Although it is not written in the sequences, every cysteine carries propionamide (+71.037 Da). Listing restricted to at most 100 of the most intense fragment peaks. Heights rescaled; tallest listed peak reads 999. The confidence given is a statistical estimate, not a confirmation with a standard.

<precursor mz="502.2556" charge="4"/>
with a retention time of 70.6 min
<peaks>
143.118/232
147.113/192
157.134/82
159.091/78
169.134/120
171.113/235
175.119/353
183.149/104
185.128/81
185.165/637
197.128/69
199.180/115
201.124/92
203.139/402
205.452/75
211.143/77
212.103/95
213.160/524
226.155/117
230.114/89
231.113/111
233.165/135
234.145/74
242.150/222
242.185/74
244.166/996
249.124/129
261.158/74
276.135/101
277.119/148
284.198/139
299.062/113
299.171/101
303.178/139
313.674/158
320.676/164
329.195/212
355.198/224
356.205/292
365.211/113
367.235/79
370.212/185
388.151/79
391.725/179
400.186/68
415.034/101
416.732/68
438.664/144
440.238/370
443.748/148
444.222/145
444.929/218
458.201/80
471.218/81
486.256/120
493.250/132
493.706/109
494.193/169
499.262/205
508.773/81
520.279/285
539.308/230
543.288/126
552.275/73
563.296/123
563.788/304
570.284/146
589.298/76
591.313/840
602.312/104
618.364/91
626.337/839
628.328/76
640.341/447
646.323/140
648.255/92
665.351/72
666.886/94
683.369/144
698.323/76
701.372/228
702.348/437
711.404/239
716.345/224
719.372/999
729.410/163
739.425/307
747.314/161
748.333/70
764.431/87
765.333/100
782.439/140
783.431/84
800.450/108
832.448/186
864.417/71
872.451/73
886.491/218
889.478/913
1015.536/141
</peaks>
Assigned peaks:
175.119  y1
303.178  y2
440.238  y3
539.308  y4
626.337  y5
313.674  y5^2
739.425  y6
370.212  y6^2
886.491  y7
443.748  y7^2
1015.536  y8
242.185  b2
486.256  b4
716.345  b6
499.262  y8-H2O^2
563.296  y9-H2O^2
563.788  y9-NH3^2
570.284  b5-NH3
Rank 1: LKEDTEFQEFLSVHQR (0.99)
Molecular formula: C89H136N24O29
Intensity explained: 22%
Bond coverage: 11 of 15
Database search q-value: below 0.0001
Source protein: Probable RNA-binding protein 19 (RBM19, Q9Y4C8)
Protein positions: 127-142
Precursor neutral mass: 2004.993 Da

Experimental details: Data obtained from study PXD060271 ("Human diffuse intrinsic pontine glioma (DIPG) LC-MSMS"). The sample comes from Homo sapiens. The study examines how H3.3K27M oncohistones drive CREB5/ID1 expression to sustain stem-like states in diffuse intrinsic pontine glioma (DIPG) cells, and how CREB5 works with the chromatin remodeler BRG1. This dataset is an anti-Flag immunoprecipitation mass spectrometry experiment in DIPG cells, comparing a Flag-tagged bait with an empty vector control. Digestion was done with trypsin. Acquisition: HCD on Q Exactive HF.